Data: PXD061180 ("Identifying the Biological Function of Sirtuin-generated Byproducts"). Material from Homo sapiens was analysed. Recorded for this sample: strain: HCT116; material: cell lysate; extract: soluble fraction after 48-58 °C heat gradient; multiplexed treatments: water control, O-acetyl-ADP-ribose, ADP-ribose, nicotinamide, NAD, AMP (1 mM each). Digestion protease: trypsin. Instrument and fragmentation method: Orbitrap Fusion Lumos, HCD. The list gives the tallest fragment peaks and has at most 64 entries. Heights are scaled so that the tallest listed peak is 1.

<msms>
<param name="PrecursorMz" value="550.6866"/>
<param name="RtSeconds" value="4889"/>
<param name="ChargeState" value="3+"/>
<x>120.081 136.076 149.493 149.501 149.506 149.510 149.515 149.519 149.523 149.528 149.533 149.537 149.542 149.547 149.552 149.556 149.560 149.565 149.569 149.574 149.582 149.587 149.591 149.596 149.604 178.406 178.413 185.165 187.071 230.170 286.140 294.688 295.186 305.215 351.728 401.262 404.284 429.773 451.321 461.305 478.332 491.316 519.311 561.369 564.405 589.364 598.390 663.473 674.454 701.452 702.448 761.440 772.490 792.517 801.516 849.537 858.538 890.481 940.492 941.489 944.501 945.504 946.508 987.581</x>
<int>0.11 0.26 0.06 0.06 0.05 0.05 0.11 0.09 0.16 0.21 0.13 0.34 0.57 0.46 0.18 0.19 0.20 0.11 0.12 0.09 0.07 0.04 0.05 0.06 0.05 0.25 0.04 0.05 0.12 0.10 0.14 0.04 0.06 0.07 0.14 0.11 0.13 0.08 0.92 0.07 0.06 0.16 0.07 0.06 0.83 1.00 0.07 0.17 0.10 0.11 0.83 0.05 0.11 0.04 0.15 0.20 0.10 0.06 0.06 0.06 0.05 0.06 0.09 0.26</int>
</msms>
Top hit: [+304.2071]-QGLVVGIDLK[+304.2071] - 70% / [+304.2071]-QGVLVGIDLK[+304.2071] - 25%
These differ by one swap of neighbours.
Neutral mass: 1649.038 Da
Ions assigned, taking the likeliest candidate: y1 (451.321); y2 (564.405); y4 (792.517); y5 (849.537); b4 (702.448); b5 (801.516); b6 (858.538); a4 (674.454); int(GID) (286.140); cleaved tag (305.215)